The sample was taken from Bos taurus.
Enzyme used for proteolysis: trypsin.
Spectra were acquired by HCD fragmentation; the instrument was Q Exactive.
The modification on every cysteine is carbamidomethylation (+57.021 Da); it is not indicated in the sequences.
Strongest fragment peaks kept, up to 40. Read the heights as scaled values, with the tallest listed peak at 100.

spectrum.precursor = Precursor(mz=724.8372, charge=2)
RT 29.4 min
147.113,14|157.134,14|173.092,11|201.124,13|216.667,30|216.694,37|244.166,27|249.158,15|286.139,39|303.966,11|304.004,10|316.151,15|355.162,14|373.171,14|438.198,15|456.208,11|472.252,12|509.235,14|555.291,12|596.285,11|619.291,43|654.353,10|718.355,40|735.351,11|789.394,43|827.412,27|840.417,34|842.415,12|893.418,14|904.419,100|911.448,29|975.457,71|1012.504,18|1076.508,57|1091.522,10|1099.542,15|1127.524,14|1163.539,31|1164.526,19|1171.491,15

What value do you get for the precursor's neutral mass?
1447.660 Da, from (m/z − 1.00728) × 2.

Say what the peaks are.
{"y1": 147.11, "y2": 244.17, "y4": 472.25, "y5": 619.29, "y6": 718.36, "y7": 789.39, "y8": 904.42, "y9": 975.46, "y10": 1076.51, "y11": 1163.54, "b3": 286.14, "b4": 373.17, "y5-CH4SO": 555.29, "y6-CH4SO": 654.35, "y8-CH4SO": 840.42, "y10-CH4SO": 1012.50, "y11-CH4SO": 1099.54, "b4-H2O": 355.16, "b5-H2O": 456.21, "internal TA": 173.09, "internal LS": 201.12, "internal DLS": 316.15}

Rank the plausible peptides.
GDLSTADAVM(ox)NNPK
ID confidence: 99%

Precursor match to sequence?
The theoretical m/z is 724.8379, which gives an error of -1.0 ppm.